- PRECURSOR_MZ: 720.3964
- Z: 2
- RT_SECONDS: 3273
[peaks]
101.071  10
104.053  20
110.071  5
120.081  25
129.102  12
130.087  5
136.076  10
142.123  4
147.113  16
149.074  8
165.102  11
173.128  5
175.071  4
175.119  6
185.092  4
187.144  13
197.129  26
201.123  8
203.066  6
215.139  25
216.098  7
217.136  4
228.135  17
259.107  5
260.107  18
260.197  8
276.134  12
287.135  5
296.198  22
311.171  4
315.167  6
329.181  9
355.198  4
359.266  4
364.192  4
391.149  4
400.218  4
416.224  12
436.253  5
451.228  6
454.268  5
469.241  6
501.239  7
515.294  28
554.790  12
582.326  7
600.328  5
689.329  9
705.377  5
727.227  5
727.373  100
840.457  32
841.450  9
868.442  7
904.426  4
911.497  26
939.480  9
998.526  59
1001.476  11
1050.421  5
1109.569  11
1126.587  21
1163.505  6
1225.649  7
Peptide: ITVQSALPDVGSPR
Reliability: high
Also possible: n/a
Modified residues: none
Theoretical neutral mass: 1438.7780 Da
Mass error: +0.2 ppm
Explained intensity: 63%
Cleavages seen: 9 of 13
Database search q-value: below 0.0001
Protein match: Kinesin family member 13B (KIF13B, A0A3Q1NM85)
Protein's organism: Bos taurus
Residues whose order the peaks leave open: I1-T2, P8-D9, G11-P13
Fragment ions:
ion	m/z
imm. Q	101.07
int. TV-CO	173.13
y1	175.12
int. SP	185.09
a2	187.14
b2-H2O	197.13
int. TV	201.12
b2	215.14
int. QS	216.10
int. VQ	228.14
int. QSA	287.14
b3-H2O	296.20
int. TVQ-H2O	311.17
int. VQS	315.17
int. TVQ	329.18
y7^2+	364.19
int. QSAL	400.22
y4	416.22
y5	515.29
y11-H2O^2+	554.79
b6-H2O	582.33
b6	600.33
y7	727.37
y8	840.46
y9	911.50
y10	998.53
y11-NH3	1109.57
y11	1126.59
y12	1225.65

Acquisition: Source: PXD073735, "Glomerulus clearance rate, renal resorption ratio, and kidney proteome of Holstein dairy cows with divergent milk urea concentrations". Material from Bos taurus was analysed. Sample details: strain: German Holstein; material: kidney cortex and medulla; medium: total mixed ration, 15% crude protein. The sample was digested using trypsin. Measurements were performed with Q Exactive HF as the instrument.